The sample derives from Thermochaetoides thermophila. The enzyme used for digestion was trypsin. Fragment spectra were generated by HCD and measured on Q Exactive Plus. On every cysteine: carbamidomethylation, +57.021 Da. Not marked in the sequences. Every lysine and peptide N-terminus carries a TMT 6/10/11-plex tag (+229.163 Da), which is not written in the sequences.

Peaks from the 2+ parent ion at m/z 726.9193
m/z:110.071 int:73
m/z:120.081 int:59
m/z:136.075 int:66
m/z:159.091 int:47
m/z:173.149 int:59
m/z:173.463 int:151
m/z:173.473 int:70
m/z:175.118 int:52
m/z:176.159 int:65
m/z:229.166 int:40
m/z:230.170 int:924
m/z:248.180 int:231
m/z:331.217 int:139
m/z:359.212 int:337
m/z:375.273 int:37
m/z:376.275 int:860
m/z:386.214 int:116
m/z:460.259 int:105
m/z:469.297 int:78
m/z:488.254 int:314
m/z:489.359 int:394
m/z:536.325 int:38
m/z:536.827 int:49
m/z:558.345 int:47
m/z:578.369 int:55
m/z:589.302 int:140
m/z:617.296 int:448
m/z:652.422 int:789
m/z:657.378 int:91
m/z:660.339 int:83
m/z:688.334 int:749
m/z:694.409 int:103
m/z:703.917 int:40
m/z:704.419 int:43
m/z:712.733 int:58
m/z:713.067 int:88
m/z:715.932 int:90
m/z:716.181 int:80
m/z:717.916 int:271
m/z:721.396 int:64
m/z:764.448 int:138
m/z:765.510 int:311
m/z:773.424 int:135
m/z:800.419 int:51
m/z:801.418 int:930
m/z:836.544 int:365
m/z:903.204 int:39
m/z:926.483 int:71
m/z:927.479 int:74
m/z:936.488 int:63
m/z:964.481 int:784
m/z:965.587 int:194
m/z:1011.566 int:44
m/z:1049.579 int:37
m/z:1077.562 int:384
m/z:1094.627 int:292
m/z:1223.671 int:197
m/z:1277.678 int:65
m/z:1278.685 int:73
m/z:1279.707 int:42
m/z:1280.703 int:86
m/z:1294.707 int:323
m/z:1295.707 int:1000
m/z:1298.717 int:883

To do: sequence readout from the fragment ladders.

The 2+ precursor at m/z 726.9193 corresponds to a neutral mass of 1451.824 Da.

Starting from water plus a proton (19.018), the y series reads from the C-terminus:
y1 376.275: +357.257 = K(+229.16)
y2 489.359: +113.084 = L/I
y3 652.422: +163.063 = Y
y4 765.510: +113.088 = L/I
y5 836.544: +71.034 = A
y6 965.587: +129.043 = E
y7 1094.627: +129.040 = E
Last y -> MH+ (whole peptide): 358.20 = E with the terminal +229.16

From the N-terminus, the b series, with one proton (1.007) as its origin:
b1 359.212: +358.205 = E with the terminal +229.16
b2 488.254: +129.042 = E
b3 617.296: +129.042 = E
b4 688.334: +71.038 = A
b5 801.418: +113.084 = L/I
b6 964.481: +163.063 = Y
b7 1077.562: +113.081 = L/I
Last b ion to MH+ minus water: 357.26 = K(+229.16)

The match is the peptide EEEAIYIK. Its calculated mass is 1451.828 Da. The mass differences alone cannot distinguish L from I.

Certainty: 99%
Ion assignments: 801.418 -> b5; 230.170 -> intact tag; 376.275 -> y1; 652.422 -> y3; 964.481 -> b6; 688.334 -> b4; 617.296 -> b3; 489.359 -> y2; 1077.562 -> b7; 836.544 -> y5; 359.212 -> b1; 488.254 -> b2; 765.510 -> y4; 1094.627 -> y7; 717.916 -> precursor-H2O++; 965.587 -> y6; 589.302 -> a3; 331.217 -> a1; 773.424 -> a5; 460.259 -> a2; 660.339 -> a4; 136.075 -> immonium Y; 936.488 -> a6